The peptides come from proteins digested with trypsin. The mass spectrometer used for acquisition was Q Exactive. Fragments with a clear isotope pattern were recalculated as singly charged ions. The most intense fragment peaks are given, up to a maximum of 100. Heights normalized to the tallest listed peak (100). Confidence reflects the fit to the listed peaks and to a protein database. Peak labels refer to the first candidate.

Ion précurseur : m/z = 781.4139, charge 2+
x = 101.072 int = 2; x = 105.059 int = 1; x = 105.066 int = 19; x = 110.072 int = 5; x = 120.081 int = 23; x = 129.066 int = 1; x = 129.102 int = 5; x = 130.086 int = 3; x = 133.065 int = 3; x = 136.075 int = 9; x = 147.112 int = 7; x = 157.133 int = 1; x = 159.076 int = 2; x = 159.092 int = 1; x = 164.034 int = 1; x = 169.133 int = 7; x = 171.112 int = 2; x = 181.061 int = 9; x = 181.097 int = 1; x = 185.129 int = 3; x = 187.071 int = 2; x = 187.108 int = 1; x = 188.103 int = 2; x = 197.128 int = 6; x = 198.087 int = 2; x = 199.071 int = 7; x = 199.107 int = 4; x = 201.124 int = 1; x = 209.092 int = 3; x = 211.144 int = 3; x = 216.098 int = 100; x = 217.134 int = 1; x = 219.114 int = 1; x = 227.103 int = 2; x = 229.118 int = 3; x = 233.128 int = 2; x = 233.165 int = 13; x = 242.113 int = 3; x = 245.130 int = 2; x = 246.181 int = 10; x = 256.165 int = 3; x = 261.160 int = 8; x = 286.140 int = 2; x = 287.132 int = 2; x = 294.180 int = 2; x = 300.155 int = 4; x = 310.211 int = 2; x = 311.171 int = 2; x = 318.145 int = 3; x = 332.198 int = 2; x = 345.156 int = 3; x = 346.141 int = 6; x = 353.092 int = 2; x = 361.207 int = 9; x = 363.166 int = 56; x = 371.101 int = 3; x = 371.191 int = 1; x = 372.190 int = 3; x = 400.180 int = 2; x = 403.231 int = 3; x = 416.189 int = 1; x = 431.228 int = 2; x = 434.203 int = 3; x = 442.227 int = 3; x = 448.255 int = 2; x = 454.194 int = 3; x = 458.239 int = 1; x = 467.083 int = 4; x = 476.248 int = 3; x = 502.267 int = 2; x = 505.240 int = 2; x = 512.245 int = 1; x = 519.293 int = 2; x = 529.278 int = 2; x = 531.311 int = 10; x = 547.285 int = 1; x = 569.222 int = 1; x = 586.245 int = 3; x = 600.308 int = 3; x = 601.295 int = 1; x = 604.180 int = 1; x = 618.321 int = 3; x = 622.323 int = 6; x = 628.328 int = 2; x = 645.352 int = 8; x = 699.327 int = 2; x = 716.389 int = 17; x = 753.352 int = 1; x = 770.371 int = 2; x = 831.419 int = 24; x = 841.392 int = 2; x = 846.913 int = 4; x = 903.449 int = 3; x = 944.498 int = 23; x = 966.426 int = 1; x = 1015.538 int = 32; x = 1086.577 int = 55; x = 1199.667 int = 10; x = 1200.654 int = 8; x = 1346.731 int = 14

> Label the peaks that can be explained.
* 101.07 = imm. Q
* 120.08 = imm. F
* 129.10 = y1-H2O
* 130.09 = y1-NH3
* 147.11 = y1
* 157.13 = internal-IA-CO
* 159.08 = internal-DA-CO
* 171.11 = internal-GL
* 185.13 = internal-IA
* 187.07 = internal-DA
* 188.10 = a2
* 198.09 = b2-H2O
* 199.07 = b2-NH3
* 201.12 = internal-LD-CO
* 216.10 = b2
* 229.12 = internal-LD
* 233.17 = internal-FI-CO
* 246.18 = y2
* 256.17 = internal-IAA
* 261.16 = internal-FI
* 286.14 = internal-GLD
* 300.16 = internal-ALD
* 332.20 = internal-FIA
* 345.16 = b3-H2O
* 346.14 = b3-NH3
* 361.21 = y3
* 363.17 = b3
* 371.19 = internal-AALD
* 400.18 = internal-NGLD
* 403.23 = internal-FIAA
* 448.26 = a4
* 458.24 = b4-H2O
* 476.25 = b4
* 519.29 = a5
* 529.28 = b5-H2O
* 531.31 = y5
* 547.29 = b5
* 600.31 = b6-H2O
* 601.30 = b6-NH3
* 618.32 = b6
* 628.33 = y6-NH3
* 645.35 = y6
* 716.39 = y7
* 831.42 = y8
* 944.50 = y9
* 1015.54 = y10
* 1086.58 = y11
* 1199.67 = y12
* 1346.73 = y13

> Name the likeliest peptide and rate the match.
SQFIAALDANGLDVK (0.99)

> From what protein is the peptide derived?
Apolipoprotein Bb, tandem duplicate 1 isoform X1 (apobb.1, A0A8M2B7H0), residues 1556 to 1570.